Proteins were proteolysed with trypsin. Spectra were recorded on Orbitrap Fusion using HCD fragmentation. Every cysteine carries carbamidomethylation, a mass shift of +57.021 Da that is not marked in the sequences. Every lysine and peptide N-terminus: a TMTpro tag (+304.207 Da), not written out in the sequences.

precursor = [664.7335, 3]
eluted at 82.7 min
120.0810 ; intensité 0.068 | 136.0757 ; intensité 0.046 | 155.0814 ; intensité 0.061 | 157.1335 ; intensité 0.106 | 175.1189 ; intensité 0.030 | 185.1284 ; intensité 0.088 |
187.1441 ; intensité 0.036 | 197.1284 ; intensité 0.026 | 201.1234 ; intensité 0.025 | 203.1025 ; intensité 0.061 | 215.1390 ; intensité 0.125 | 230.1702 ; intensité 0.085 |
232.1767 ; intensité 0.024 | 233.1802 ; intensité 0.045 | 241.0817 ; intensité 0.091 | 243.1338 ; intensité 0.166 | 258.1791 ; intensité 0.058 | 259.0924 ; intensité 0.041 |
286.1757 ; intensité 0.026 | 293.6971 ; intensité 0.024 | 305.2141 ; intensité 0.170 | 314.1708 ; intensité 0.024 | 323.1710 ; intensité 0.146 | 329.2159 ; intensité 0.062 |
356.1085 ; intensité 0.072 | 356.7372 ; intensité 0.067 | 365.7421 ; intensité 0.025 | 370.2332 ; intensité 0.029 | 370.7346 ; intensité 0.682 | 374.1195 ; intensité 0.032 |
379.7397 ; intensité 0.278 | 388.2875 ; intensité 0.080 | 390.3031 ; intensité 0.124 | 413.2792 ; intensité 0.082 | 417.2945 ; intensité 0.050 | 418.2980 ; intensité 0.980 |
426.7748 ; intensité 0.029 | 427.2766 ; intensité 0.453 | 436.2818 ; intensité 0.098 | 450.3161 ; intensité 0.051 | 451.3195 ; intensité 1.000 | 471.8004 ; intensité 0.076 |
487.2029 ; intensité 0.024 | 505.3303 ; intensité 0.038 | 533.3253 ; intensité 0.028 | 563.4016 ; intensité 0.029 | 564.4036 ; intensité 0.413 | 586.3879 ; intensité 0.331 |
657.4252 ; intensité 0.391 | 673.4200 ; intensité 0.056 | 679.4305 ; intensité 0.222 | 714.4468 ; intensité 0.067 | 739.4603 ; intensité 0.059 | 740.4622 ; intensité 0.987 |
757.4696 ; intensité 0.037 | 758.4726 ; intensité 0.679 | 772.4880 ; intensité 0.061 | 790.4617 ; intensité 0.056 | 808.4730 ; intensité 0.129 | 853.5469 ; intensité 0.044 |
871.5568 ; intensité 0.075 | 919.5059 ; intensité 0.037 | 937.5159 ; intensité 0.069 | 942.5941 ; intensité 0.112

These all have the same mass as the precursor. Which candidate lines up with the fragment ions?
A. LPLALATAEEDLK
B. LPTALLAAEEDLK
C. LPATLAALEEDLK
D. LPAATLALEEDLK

D, i.e. LPAATLALEEDLK. Count the b and y ions that match: 6 for A, 6 for B, 9 for C and 11 for D.

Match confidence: confident
Annotated peaks: 451.3195 = y1 | 740.4622 = b5-H2O | 418.2980 = b1 | 758.4726 = b5 | 564.4036 = y2 | 657.4252 = b4 | 586.3879 = b3 | 679.4305 = y3 | 305.2141 = whole tag | 243.1338 = internal LE | 808.4730 = y4 | 215.1390 = internal TL | 390.3031 = a1 | 942.5941 = b7 | 157.1335 = internal LA-CO | 241.0817 = internal EE-H2O | 185.1284 = internal LA | 871.5568 = b6 | 356.1085 = internal EED-H2O | 937.5159 = y5 | 790.4617 = y4-H2O | 853.5469 = b6-H2O | 259.0924 = internal EE | 919.5059 = y5-H2O | 187.1441 = internal TL-CO | 374.1195 = internal EED | 286.1757 = internal ATL | 197.1284 = internal TL-H2O | 487.2029 = internal LEED | 314.1708 = internal ALE